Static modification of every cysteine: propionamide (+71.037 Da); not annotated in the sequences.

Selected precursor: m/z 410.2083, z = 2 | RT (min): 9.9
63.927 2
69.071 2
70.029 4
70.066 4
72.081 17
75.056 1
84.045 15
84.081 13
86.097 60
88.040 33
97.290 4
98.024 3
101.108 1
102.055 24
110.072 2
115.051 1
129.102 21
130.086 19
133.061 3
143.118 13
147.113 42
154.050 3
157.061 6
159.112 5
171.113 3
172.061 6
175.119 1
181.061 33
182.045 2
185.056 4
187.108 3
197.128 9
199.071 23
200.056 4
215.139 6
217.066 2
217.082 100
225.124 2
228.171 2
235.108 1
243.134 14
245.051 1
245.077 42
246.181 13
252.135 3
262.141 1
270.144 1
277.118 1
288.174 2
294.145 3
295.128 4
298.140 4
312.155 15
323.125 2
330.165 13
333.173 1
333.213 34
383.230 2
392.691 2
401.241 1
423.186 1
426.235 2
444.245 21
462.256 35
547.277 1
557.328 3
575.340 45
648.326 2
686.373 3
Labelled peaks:
147.11 y1 +K
246.18 y2 +V
333.21 y3 +S
462.26 y4 +E
575.34 y5 +I
288.17 y5^2
245.08 b2 +DE
129.10 y1-18
130.09 y1-17
228.17 y2-18
444.25 y4-18
557.33 y5-18
686.37 y6-18
88.04 a1
217.08 a2
330.17 a3
159.11 internal SV-28
187.11 internal SV
215.14 internal EI-28
225.12 internal EI-18
243.13 internal EI
72.08 V immonium
84.05 E-18 immonium
84.08 K-17 immonium
86.10 L/I immonium
101.11 K immonium
102.06 E immonium
Sequences that fit:
- DEIESVK (prob. 99%)
Theoretical neutral mass: 818.4022 Da; Explained intensity: 76%; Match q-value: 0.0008; Species: Homo sapiens; Neutral mass: 818.402 Da

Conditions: Taxon: Homo sapiens. Experimental condition: material: cerebral thrombus; clinical group: acute ischemic stroke with large vessel occlusion; treatment: mechanical thrombectomy; extract: gel portion 130-40 kDa, in-gel tryptic digest. Cleaved with trypsin. The fragmentation method was HCD, and the measurements were made on Q Exactive.